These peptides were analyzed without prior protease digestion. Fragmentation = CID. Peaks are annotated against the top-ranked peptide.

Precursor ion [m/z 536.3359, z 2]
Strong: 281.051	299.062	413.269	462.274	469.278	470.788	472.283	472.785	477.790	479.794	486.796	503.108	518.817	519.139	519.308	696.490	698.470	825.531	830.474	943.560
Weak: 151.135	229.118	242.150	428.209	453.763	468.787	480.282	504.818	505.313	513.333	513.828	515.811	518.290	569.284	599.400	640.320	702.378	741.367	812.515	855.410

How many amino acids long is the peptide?
The peptide has 9 residues.

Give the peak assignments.
943.560,y8
472.283,y8^2+
599.400,b5
698.470,b6 +V
812.515,b7 +N
470.788,b8^2+ +Q
242.150,y2-H2O
462.274,b8-NH3^2+

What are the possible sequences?
  KRKSVVNQL, high

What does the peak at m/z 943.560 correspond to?
The ion at m/z 943.560 is y8, corresponding to the last 8 residues (RKSVVNQL), charge 1+.

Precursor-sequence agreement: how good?
Calc. m/z 536.3353, error +1.1 ppm.

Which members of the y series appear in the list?
y8.